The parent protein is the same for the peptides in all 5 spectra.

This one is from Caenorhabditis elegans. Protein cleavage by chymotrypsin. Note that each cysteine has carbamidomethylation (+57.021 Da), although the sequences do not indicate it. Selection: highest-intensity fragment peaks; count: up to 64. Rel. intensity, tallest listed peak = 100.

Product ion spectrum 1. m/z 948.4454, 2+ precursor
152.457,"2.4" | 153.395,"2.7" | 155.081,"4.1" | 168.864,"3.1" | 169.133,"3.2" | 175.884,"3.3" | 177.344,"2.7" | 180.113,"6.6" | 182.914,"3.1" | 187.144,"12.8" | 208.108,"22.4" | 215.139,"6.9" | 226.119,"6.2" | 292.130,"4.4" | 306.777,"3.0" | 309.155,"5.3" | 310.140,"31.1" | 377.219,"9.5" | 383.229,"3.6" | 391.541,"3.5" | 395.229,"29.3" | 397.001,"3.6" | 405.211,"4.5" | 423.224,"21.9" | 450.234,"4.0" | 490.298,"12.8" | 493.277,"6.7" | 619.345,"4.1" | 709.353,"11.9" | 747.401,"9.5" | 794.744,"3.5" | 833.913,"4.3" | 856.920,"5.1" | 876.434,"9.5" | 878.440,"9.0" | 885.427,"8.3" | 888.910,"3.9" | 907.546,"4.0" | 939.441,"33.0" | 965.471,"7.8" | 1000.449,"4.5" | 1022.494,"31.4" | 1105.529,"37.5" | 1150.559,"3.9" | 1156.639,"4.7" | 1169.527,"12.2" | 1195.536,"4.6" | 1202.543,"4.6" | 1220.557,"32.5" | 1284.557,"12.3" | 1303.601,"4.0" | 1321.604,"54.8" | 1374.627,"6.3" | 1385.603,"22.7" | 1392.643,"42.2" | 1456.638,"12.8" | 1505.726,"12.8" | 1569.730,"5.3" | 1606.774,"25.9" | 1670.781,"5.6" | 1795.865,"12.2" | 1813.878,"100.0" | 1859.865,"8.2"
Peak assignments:
490.298	y_4
619.345	y_5
747.401	y_6
878.440	y_7
965.471	y_8
1022.494	y_9
1169.527	y_10
1284.557	y_11
1385.603	y_12
1456.638	y_13
1569.730	y_14
1670.781	y_15
226.119	b_2
888.910	b_16 2+
1105.529	y_10-CH4SO
1220.557	y_11-CH4SO
1321.604	y_12-CH4SO
1392.643	y_13-CH4SO
1505.726	y_14-CH4SO
1606.774	y_15-CH4SO
208.108	b_2-H2O
309.155	b_3-H2O
310.140	b_3-NH3
423.224	b_4-NH3
493.277	b_5-H2O
709.353	b_7-H2O
1000.449	b_10-H2O
939.441	parent-H2O 2+
383.229	internal-PTLA
Best match: QPTLATDM[+15.9949]GSMQERITT
Match probability: 99%

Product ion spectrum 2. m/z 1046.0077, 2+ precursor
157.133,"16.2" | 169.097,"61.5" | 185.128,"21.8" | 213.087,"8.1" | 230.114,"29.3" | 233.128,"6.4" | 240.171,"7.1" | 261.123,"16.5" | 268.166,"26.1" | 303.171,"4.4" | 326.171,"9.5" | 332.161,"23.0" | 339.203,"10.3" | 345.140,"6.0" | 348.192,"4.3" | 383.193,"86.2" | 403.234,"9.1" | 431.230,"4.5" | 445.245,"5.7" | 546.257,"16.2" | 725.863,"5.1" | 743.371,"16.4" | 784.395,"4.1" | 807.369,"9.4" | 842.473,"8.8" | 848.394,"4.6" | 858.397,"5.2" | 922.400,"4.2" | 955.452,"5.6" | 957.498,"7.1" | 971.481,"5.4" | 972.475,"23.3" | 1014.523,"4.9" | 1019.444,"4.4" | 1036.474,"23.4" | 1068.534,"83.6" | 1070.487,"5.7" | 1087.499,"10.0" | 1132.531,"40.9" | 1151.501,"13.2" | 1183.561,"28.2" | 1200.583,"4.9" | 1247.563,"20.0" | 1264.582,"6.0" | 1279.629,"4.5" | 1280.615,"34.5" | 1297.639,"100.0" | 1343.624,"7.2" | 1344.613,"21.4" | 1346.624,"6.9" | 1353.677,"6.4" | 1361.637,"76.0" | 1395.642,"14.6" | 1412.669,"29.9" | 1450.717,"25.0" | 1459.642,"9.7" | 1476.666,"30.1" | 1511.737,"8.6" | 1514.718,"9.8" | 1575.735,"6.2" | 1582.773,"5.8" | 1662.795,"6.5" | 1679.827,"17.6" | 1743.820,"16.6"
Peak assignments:
230.114	y_2
345.140	y_3
848.394	y_7
1036.474	y_9
1151.501	y_10
1264.582	y_11
1361.637	y_12
1476.666	y_13
1575.735	y_14
1743.820	y_16
185.128	b_2
348.192	b_3
445.245	b_4
213.087	y_2-NH3
784.395	y_7-CH4SO
972.475	y_9-CH4SO
1019.444	y_9-NH3
1087.499	y_10-CH4SO
1200.583	y_11-CH4SO
1247.563	y_11-NH3
1297.639	y_12-CH4SO
1343.624	y_12-H2O
1344.613	y_12-NH3
1412.669	y_13-CH4SO
1459.642	y_13-NH3
1511.737	y_14-CH4SO
1582.773	y_15-CH4SO
1679.827	y_16-CH4SO
157.133	a_2
268.166	internal-PAV
326.171	internal-DPL
332.161	internal-YPA
383.193	internal-PAVD
431.230	internal-YPAV
Best match: AIYPAVDPLDSTSRIM[+15.9949]DPN
Match probability: 99%

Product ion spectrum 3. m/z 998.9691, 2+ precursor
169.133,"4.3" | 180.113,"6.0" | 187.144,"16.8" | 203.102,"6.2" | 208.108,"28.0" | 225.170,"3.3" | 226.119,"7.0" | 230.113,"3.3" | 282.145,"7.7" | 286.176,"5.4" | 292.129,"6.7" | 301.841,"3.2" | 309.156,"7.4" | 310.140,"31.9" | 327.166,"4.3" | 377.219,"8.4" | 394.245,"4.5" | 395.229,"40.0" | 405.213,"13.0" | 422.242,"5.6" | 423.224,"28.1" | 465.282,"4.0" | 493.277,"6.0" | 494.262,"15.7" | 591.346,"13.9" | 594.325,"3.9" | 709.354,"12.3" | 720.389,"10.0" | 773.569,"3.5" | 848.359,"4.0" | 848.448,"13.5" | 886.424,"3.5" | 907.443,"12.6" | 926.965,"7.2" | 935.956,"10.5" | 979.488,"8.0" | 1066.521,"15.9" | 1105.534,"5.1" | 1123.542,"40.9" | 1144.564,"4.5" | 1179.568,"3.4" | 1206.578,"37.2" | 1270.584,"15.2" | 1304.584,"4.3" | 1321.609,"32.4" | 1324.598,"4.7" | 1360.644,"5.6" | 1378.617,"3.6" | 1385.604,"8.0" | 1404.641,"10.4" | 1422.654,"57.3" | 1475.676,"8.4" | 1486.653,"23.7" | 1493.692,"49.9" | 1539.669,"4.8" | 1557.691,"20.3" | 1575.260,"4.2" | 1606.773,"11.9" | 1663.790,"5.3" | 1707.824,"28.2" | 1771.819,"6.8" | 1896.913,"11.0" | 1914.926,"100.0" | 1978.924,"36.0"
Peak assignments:
591.346	y_5
720.389	y_6
848.448	y_7
979.488	y_8
1066.521	y_9
1123.542	y_10
1270.584	y_11
1385.604	y_12
1486.653	y_13
1557.691	y_14
1771.819	y_16
226.119	b_2
327.166	b_3
203.102	y_2-H2O
1105.534	y_10-H2O
1206.578	y_11-CH4SO
1321.609	y_12-CH4SO
1422.654	y_13-CH4SO
1493.692	y_14-CH4SO
1539.669	y_14-H2O
1606.773	y_15-CH4SO
1707.824	y_16-CH4SO
208.108	b_2-H2O
309.156	b_3-H2O
310.140	b_3-NH3
422.242	b_4-H2O
423.224	b_4-NH3
493.277	b_5-H2O
494.262	b_5-NH3
594.325	b_6-H2O
709.354	b_7-H2O
286.176	internal-TLA
Best match: QPTLATDM[+15.9949]GSMQERITTT
Match probability: 99%

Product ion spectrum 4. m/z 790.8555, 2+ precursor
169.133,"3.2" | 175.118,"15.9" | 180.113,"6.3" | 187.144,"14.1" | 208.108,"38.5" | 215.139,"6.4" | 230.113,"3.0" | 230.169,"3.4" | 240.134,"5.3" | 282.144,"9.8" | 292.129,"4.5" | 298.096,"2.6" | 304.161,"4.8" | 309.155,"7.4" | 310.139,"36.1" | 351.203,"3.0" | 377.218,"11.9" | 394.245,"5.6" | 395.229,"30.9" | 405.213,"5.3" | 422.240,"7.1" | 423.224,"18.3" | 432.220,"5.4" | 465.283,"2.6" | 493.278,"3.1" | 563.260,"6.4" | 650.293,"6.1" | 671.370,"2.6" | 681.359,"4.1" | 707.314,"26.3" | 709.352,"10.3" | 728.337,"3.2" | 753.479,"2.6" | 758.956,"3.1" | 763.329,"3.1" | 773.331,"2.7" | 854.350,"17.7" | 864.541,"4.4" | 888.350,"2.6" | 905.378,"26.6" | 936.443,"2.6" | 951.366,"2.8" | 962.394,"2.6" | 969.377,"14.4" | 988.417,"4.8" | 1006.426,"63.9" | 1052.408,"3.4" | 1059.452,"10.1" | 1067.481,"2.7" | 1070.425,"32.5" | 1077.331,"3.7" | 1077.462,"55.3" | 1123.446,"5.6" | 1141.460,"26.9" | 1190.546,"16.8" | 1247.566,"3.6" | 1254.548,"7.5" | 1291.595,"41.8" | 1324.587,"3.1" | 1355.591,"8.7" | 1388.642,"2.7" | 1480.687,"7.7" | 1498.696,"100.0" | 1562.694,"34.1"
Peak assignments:
175.118	y_1
304.161	y_2
432.220	y_3
563.260	y_4
650.293	y_5
707.314	y_6
854.350	y_7
969.377	y_8
1070.425	y_9
1141.460	y_10
1254.548	y_11
1355.591	y_12
905.378	y_8-CH4SO
951.366	y_8-H2O
1006.426	y_9-CH4SO
1052.408	y_9-H2O
1077.462	y_10-CH4SO
1123.446	y_10-H2O
1190.546	y_11-CH4SO
1291.595	y_12-CH4SO
1388.642	y_13-CH4SO
208.108	b_2-H2O
309.155	b_3-H2O
310.139	b_3-NH3
422.240	b_4-H2O
423.224	b_4-NH3
493.278	b_5-H2O
709.352	b_7-H2O
Best match: QPTLATDM[+15.9949]GSMQER
Match probability: 99%

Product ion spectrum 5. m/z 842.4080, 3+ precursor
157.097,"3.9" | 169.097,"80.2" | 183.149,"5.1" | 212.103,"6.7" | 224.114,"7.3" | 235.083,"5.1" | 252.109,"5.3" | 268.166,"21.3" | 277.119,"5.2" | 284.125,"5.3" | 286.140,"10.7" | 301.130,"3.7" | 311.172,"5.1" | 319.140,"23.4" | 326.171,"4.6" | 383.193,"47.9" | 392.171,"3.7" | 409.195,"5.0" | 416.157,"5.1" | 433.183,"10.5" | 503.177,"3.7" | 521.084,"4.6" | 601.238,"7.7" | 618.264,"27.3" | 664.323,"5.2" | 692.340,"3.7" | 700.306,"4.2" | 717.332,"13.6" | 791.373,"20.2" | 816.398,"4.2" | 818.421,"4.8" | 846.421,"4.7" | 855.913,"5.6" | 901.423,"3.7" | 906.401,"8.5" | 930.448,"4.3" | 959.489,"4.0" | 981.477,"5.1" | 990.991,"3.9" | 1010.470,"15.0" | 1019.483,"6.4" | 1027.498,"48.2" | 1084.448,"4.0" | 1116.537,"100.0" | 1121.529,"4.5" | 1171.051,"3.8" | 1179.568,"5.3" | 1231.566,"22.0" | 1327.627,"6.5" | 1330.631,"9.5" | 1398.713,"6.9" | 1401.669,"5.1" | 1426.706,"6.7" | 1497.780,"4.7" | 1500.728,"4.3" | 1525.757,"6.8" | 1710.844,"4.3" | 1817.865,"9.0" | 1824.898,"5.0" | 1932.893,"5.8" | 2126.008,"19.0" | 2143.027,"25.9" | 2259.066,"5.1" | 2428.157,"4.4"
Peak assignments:
319.140	y_2
433.183	y_3
618.264	y_5
717.332	y_6
816.398	y_7
930.448	y_8
1027.498	y_9
1817.865	y_16
1932.893	y_17
2143.027	y_19
2428.157	y_22
169.097	b_2
268.166	b_3
383.193	b_4
301.130	y_2-H2O
416.157	y_3-NH3
601.238	y_5-NH3
700.306	y_6-NH3
1010.470	y_9-NH3
2126.008	y_19-NH3
157.097	internal-VG
212.103	internal-PN
224.114	internal-NH-CO
252.109	internal-NH
286.140	internal-AVD
311.172	internal-PNV
326.171	internal-DPL
Best match: PAVDPLDSTSRIMDPNVVGQNHY
Match probability: 99%

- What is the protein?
  ATP synthase subunit beta, mitochondrial (atp-2, P46561).

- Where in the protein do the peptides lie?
  QPTLATDMGSMQER (341-354), QPTLATDMGSMQERITT (341-357), QPTLATDMGSMQERITTT (341-358), AIYPAVDPLDSTSRIMDPN (402-420), PAVDPLDSTSRIMDPNVVGQNHY (405-427).

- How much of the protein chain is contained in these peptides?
  The peptides include 44 of the 538 residues of the protein (8%).